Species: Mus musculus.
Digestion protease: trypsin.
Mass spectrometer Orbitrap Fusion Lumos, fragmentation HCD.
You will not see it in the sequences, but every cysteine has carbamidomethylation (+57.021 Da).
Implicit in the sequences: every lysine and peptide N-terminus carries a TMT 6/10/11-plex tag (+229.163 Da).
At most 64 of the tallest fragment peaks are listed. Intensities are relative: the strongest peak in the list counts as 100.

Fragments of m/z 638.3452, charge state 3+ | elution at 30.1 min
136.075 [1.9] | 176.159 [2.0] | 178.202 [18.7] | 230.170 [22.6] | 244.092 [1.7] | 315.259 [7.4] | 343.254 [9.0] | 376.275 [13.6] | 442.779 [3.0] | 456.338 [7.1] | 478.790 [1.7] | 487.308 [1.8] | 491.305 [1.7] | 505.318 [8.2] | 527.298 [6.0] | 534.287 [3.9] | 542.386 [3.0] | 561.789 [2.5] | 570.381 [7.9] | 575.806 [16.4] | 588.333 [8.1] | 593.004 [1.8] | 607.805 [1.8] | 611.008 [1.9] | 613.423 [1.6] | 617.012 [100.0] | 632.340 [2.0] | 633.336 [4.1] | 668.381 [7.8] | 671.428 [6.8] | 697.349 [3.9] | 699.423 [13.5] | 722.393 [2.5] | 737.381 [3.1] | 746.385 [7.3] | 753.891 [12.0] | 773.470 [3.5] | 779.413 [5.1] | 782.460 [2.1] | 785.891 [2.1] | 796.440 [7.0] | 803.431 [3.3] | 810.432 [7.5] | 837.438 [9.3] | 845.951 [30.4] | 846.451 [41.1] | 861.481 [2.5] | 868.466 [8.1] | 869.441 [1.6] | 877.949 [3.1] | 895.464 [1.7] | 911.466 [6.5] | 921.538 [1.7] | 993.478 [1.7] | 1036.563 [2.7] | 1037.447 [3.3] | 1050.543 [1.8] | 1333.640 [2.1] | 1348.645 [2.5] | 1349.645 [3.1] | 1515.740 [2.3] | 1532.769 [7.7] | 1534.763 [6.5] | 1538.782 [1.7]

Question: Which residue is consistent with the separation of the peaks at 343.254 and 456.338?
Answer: Subtraction gives 113.084, which matches the residue mass of leucine or isoleucine (L/I) (113.084).

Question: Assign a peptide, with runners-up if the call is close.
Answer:
  ILNEM(ox)RDQYEK | 0.99

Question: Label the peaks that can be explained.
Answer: prec-CH4SO 3+ = 617.012, b5 = 846.451, intact tag = 230.170, y7-CH4SO 2+ = 575.806, y1 = 376.275, b4 = 699.423, y10-CH4SO 2+ = 753.891, b1 = 343.254, y2 = 505.318, b3 = 570.381, y3 = 668.381, a1 = 315.259, b2 = 456.338, y4 = 796.440, a4 = 671.428, y5 = 911.466, y4-NH3 = 779.413, y6 2+ = 534.287, a3 = 542.386, b5-CH4SO = 782.460, y10 2+ = 785.891, prec-H2O 3+ = 632.340, immonium Y = 136.075, y6-NH3 = 1050.543, y7 2+ = 607.805, y2-H2O = 487.308